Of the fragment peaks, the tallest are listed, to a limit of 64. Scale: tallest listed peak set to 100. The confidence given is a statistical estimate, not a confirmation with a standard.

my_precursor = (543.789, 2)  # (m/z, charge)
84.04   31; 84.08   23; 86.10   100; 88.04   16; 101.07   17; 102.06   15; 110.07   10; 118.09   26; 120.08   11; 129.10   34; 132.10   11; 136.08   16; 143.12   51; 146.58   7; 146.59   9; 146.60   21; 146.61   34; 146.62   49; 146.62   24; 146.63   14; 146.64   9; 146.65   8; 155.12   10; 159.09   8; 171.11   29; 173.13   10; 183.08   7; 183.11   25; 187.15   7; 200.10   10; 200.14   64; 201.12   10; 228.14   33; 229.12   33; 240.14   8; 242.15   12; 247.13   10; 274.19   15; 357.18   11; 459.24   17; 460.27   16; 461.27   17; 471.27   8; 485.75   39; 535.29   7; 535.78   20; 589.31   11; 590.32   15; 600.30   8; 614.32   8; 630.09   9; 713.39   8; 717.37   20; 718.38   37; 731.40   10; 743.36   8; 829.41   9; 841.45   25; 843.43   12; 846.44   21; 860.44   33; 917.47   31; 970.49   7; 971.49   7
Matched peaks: 86.10 [immonium L/I], 143.12 [a2], 84.04 [immonium E-H2O], 171.11 [b2], 118.09 [y1], 717.37 [y5], 101.07 [immonium Q], 460.27 [y3], 102.06 [immonium E], 274.19 [y2], 242.15 [b3], 589.31 [y4], 159.09 [immonium W]
Peptide call: GLAQQEWRV
Confidence: firm
Modifications: none | Monoisotopic mass: 1085.5618 Da | Bond coverage: 7 of 8 | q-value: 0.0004 | Protein match: Proteasome activator complex subunit 4 (PSME4, Q14997) | Residues: 1471-1479 | Precursor neutral mass: 1085.563 Da | Residues whose order the peaks leave open: G1-L2
Further peaks fit a co-eluting peptide: NLEKDLQEV (2+), giving 228.14 [b2], 247.13 [y2], 357.18 [b3], 600.30 [b5], 713.39 [b6], 731.40 [y6], 841.45 [b7], 860.44 [y7], 970.49 [b8]

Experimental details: Biological source: Homo sapiens. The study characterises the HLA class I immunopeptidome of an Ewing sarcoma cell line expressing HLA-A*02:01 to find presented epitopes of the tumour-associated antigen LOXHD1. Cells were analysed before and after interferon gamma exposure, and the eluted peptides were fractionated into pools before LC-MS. Conditions of this sample: run type: fraction series; strain: SK-N-MC expressing HLA-A*02:01; material: cells; health: Ewing sarcoma; treatment: interferon gamma; dose: 100 IU/mL; time: 24 h; extract: HLA class I peptides (bb7.2 immunoprecipitation); fraction: 10. There was no protease digestion in this experiment. How were the spectra acquired? On Orbitrap Fusion, using HCD.